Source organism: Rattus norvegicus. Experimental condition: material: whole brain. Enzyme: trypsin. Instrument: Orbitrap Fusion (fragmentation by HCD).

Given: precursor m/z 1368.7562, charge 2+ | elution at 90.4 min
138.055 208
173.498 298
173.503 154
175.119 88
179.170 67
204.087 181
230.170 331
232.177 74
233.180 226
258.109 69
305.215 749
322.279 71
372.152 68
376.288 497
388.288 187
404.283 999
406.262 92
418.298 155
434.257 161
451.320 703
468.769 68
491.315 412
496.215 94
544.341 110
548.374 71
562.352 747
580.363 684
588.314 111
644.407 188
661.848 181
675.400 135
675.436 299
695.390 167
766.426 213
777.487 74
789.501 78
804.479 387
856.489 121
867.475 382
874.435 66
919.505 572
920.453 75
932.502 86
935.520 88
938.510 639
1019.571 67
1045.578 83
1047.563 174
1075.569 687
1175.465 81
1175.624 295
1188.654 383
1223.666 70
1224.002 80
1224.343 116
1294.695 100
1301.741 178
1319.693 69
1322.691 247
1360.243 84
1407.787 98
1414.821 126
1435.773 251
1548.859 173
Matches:
  [+304.2071]-VSALEDQQFLIIHATADEK[+304.2071] [firm]
Modifications: a TMTpro tag on the N-terminus and a TMTpro tag on K19
Calculated monoisotopic mass: 2735.4991 Da
Intensity explained: 72%
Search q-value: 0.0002
Source protein: A-type potassium channel modulatory protein DPP6 (Dpp6, P46101)
Residues: 770-788
Fragment annotation: 305.22 -> intact tag, 372.15 -> internal DQQ, 376.29 -> a1, 404.28 -> b1, 451.32 -> y1, 491.32 -> b2, 544.34 -> b3-H2O, 562.35 -> b3, 580.36 -> y2, 675.44 -> b4, 695.39 -> y3, 766.43 -> y4, 804.48 -> b5, 867.48 -> y5, 919.51 -> b6, 935.52 -> b14++, 938.51 -> y6, 1019.57 -> a7, 1047.56 -> b7, 1075.57 -> y7, 1175.62 -> b8, 1188.65 -> y8, 1294.70 -> a9, 1301.74 -> y9, 1322.69 -> b9, 1360.24 -> precursor-NH3++, 1407.79 -> a10, 1414.82 -> y10, 1435.77 -> b10, 1548.86 -> b11